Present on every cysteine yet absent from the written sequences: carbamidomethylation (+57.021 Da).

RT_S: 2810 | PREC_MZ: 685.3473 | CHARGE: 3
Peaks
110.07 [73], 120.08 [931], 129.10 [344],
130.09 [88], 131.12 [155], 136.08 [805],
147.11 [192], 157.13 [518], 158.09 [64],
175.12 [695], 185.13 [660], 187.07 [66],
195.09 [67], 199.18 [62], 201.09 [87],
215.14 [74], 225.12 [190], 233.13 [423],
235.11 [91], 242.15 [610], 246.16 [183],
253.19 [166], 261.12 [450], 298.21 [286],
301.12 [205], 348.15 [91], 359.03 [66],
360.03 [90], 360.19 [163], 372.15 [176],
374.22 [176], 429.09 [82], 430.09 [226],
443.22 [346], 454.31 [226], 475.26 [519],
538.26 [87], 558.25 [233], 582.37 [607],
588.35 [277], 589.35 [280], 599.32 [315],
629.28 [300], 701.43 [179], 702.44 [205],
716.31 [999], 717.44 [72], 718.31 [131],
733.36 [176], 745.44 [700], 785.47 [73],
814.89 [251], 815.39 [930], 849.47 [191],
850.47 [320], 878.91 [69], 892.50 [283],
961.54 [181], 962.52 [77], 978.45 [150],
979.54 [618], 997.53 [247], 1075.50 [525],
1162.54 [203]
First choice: RALIQYFSPYVSADMHR (almost certain, 99%)
Modified residues: none | Calculated mass: 2053.0204 Da | Precursor mass error: -0.1 ppm | Backbone bonds with an ion: 12 of 16 | Source protein: COP9 signalosome complex subunit 1 (GPS1, Q13098) | Position in protein: 372-388 | Taxon: Homo sapiens | Order taken from the database: R1-I4, M15-H16
Peak labels: 175.12 [y1] | 443.22 [y3] | 558.25 [y4] | 629.28 [y5] | 716.31 [y6] | 815.39 [y7] | 978.45 [y8] | 1075.50 [y9] | 538.26 [y9++] | 1162.54 [y10] | 454.31 [b4] | 582.37 [b5] | 745.44 [b6] | 892.50 [b7] | 979.54 [b8] | 158.09 [y1-NH3] | 961.54 [b8-H2O] | 717.44 [a6] | 157.13 [int(AL-CO)] | 185.13 [int(AL)] | 233.13 [int(PY-CO)] | 235.11 [int(FS)] | 242.15 [int(IQ)] | 261.12 [int(PY)] | 298.21 [int(ALI)] | 348.15 [int(SPY)] | 360.19 [int(PYV)] | 110.07 [imm H] | 120.08 [imm F] | 136.08 [imm Y]
Probably mixed in: ADNAFM(+15.99)LLTQAR/2 at m/z 683.84, with 187.07 [b2] | 246.16 [y2] | 301.12 [b3] | 372.15 [b4] | 374.22 [y3] | 475.26 [y4] | 588.35 [y5] | 701.43 [y6]

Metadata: Organism(s): Homo sapiens. The spectra were recorded with HCD fragmentation.